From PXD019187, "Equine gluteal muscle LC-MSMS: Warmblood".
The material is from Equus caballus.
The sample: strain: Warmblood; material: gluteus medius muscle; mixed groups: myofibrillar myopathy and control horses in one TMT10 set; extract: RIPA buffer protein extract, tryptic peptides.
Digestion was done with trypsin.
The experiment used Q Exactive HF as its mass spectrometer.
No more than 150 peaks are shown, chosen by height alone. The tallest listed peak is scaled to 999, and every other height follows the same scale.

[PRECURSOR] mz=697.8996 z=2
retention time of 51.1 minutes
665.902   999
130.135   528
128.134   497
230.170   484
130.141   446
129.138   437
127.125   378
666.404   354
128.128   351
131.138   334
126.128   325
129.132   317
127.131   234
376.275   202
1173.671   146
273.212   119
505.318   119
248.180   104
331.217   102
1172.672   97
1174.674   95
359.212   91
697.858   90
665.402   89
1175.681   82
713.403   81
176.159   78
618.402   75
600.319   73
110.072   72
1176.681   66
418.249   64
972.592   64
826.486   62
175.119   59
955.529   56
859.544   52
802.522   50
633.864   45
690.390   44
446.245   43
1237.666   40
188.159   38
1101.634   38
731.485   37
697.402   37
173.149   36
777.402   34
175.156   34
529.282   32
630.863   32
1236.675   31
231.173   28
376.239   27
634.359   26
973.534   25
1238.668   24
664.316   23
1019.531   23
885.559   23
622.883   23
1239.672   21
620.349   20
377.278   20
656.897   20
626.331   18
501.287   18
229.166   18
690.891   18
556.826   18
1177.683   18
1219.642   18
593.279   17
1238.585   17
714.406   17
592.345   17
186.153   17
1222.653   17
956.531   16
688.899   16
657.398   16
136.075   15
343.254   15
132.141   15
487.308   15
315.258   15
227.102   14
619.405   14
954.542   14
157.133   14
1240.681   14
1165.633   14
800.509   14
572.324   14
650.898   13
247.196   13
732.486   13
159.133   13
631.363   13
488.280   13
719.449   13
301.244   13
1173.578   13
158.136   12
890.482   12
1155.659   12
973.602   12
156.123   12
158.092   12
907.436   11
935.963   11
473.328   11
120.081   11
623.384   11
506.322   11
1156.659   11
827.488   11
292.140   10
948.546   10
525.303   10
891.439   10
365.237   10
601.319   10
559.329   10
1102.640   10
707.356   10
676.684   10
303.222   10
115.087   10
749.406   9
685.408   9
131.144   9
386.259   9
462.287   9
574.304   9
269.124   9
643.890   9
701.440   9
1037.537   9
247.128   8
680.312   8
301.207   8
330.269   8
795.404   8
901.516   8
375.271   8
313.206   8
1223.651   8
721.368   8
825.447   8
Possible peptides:
1) [TMT6plex]-ESM[Oxidation]ALLEK[TMT6plex]: 99%
Modifications: a TMT 6/10/11-plex tag on the N-terminus, oxidation on M3 and a TMT 6/10/11-plex tag on K8; Error: -3.3 ppm; Share of listed intensity explained: 74%; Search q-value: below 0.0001; Protein match: Calcium binding protein 39 (CAB39, A0A9L0R8V1); Protein positions: 53-60; Protein's organism: Equus caballus; Precursor neutral mass: 1393.785 Da; Residues the ladder does not order: none
Fragment ions: parent-CH4SO 2+ at 665.902; reporter ion at 130.135; reporter ion at 128.134; whole tag at 230.170; reporter ion at 130.141; reporter ion at 129.138; reporter ion at 127.125; parent-CH4SO 2+ iso1 at 666.404; reporter ion at 128.128; reporter ion at 131.138; reporter ion at 126.128; reporter ion at 129.132; reporter ion at 127.131; y1 at 376.275; y2 at 505.318; a1 at 331.217; b1 at 359.212; b5-CH4SO at 713.403; y3 at 618.402; b4-CH4SO at 600.319; a2 at 418.249; y7-CH4SO at 972.592; b6-CH4SO at 826.486; b7-CH4SO at 955.529; y5 at 802.522; b2 at 446.245; y4 at 731.485; b5 at 777.402; b3-CH4SO at 529.282; whole tag iso1 at 231.173; b4 at 664.316; b7 at 1019.531; y6-CH4SO at 885.559; y1 iso1 at 377.278; b3 at 593.279; b5-CH4SO iso1 at 714.406; b7-CH4SO iso1 at 956.531; parent-H2O 2+ at 688.899; reporter ion iso1 at 132.141; y2-H2O at 487.308; y3 iso1 at 619.405; y4 iso1 at 732.486; b6 at 890.482; y7-CH4SO iso1 at 973.602; y2 iso1 at 506.322; b6-CH4SO iso1 at 827.488; b4-CH4SO iso1 at 601.319; a5 at 749.406; reporter ion at 131.144